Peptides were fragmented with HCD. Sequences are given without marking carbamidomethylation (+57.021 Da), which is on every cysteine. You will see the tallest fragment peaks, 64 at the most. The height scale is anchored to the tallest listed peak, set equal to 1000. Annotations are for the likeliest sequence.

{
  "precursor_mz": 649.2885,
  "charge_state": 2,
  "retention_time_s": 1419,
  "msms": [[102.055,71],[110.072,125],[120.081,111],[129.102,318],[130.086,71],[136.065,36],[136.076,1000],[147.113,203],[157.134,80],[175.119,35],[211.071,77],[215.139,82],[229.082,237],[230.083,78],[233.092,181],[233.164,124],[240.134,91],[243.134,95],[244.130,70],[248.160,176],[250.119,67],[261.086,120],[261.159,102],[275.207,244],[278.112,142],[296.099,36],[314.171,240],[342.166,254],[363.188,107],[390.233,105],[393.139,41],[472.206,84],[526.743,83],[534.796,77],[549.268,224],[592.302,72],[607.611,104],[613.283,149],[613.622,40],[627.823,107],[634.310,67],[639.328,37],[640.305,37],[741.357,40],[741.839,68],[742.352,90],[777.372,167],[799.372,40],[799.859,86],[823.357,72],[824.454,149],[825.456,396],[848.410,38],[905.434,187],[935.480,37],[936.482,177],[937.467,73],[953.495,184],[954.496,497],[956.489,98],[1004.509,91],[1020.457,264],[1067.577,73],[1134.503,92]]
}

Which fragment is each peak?
imm(Y)	136.08
y1-H2O	129.10
y9	1020.46
y4	549.27
y1	147.11
y8	905.43
y2	248.16
y6	777.37
b2	278.11
b2-NH3	261.09
y3	363.19
y10	1134.50
imm(E)	102.06
y1-NH3	130.09
a2	250.12
b3	393.14
y7	848.41

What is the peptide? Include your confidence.
* YNDGAEVWDTK, confident

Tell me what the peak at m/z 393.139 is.
m/z 393.139 represents b3, namely the first 3 residues (YND), charge 1+.

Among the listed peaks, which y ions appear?
y1, y2, y3, y4, y6, y7, y8, y9 and y10.

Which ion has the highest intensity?
m/z 136.076 is identified as imm(Y), representing the immonium ion of tyrosine.

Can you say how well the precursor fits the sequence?
theoretical_mz=649.2884; error=+0.2 ppm.